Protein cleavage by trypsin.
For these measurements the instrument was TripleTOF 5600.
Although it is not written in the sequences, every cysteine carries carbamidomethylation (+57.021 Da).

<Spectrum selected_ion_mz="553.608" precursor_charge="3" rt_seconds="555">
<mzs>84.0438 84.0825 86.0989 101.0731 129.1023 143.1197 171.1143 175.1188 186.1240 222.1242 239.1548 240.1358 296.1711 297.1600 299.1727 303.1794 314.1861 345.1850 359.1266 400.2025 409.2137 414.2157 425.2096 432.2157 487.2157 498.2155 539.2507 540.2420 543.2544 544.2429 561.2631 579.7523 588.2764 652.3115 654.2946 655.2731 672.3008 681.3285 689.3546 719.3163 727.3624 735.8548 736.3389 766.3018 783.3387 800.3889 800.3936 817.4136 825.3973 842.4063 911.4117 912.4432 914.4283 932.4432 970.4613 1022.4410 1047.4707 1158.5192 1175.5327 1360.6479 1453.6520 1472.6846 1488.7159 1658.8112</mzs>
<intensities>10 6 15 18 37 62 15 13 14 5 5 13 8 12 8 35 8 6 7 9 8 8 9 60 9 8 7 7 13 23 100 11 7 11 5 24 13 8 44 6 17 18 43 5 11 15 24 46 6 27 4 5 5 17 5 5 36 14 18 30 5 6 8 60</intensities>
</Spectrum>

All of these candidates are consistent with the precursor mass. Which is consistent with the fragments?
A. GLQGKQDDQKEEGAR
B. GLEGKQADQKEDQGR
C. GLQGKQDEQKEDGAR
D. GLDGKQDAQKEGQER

Choose A, GLQGKQDDQKEEGAR. The counts of b and y ions that match are 20 for A, 4 for B, 12 for C and 4 for D.

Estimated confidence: 99%
Interpreted peaks:
175.1188 → y1
303.1794 → y3
432.2157 → y4
561.2631 → y5
689.3546 → y6
345.1850 → y6++
817.4136 → y7
409.2137 → y7++
932.4432 → y8
1047.4707 → y9
1175.5327 → y10
588.2764 → y10++
652.3115 → y11++
1360.6479 → y12
1488.7159 → y13
171.1143 → b2
299.1727 → b3
727.3624 → b7
842.4063 → b8
970.4613 → b9
414.2157 → y4-H2O
543.2544 → y5-H2O
544.2429 → y5-NH3
800.3889 → y7-NH3
400.2025 → y7-H2O++
914.4283 → y8-H2O
1158.5192 → y10-NH3
579.7523 → y10-NH3++
672.3008 → y12-NH3++
735.8548 → y13-H2O++
736.3389 → y13-NH3++
143.1197 → a2
1658.8112 → precursor
186.1240 → GK internal
487.2157 → KQDD internal
84.0438 → imm E-H2O
84.0825 → imm K-NH3
86.0989 → imm L/I